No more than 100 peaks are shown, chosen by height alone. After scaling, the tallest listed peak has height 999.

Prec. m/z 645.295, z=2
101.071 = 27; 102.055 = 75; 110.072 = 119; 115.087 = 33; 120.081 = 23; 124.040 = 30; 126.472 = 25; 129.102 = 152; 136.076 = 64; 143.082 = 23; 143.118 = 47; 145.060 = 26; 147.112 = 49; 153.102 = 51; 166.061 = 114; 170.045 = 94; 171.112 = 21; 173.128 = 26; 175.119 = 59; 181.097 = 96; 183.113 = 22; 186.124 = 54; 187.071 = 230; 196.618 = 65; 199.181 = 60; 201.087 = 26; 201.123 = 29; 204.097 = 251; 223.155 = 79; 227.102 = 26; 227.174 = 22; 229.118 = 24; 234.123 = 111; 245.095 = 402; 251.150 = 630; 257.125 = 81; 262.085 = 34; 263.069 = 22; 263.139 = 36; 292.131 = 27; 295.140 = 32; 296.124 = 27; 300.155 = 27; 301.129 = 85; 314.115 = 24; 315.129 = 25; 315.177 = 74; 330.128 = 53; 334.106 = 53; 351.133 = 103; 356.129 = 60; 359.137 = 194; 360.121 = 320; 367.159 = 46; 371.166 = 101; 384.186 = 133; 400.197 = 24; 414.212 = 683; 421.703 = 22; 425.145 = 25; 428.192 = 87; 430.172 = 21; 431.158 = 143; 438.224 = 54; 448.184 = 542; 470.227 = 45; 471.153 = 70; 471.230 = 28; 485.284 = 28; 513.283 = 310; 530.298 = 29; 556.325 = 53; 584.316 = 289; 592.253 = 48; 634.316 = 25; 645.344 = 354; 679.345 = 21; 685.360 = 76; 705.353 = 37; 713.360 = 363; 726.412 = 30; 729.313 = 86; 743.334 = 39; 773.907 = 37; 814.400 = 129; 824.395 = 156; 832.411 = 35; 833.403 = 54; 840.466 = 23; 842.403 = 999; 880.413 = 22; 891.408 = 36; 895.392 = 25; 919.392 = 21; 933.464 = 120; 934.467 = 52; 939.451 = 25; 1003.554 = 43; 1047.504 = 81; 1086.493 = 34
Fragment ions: 204.097 -> y2, 351.133 -> y3, 448.184 -> y4, 251.150 -> b2, 414.212 -> b3, 513.283 -> b4, 584.316 -> b5, 713.360 -> b6, 842.403 -> b7, 421.703 -> b7²⁺, 939.451 -> b8, 470.227 -> b8²⁺, 1086.493 -> b9, 187.071 -> y2-NH3, 334.106 -> y3-NH3, 384.186 -> y4-CH4SO, 430.172 -> y4-H2O, 431.158 -> y4-NH3, 824.395 -> b7-H2O, 592.253 -> b10-NH3²⁺, 223.155 -> a2, 485.284 -> a4, 556.325 -> a5, 143.118 -> internal-VA-CO, 171.112 -> internal-VA, 201.087 -> internal-AE, 227.102 -> internal-EP, 245.095 -> internal-PM[Oxidation], 262.085 -> internal-M[Oxidation]N, 263.139 -> internal-YV, 300.155 -> internal-VAE, 301.129 -> internal-HY, 330.128 -> internal-AEE, 359.137 -> internal-PM[Oxidation]N, 400.197 -> internal-HYV, 471.230 -> internal-HYVA, 102.055 -> imm(E), 110.072 -> imm(H), 136.076 -> imm(Y)
First choice: LHYVAEEPM[Oxidation]NA
Certainty: 0.99
Competing matches: none in contention
Modifications: oxidation on M9 | Formula: C56H84N14O19S | Calculated monoisotopic mass: 1288.5758 Da | Bond coverage: 8 of 10 | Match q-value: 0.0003 | From protein: Peptidase M20 dimerisation domain-containing protein (SMACR_06937, A0A8S8ZS56) | Protein's organism: Sordaria macrospora | Precursor neutral mass: 1288.575 Da | Termini: one end was not made by the enzyme

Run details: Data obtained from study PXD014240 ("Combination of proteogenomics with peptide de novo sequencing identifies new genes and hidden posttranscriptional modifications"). Material from Sordaria macrospora was analysed. Conditions of this sample: strain: R19027 (wild type); genotype: wild type; genome: PRJNA391581; material: mycelium; time: 7 days; medium: BMM liquid medium; method: trypsin digestion, pH 8. Proteins were cut into peptides with trypsin.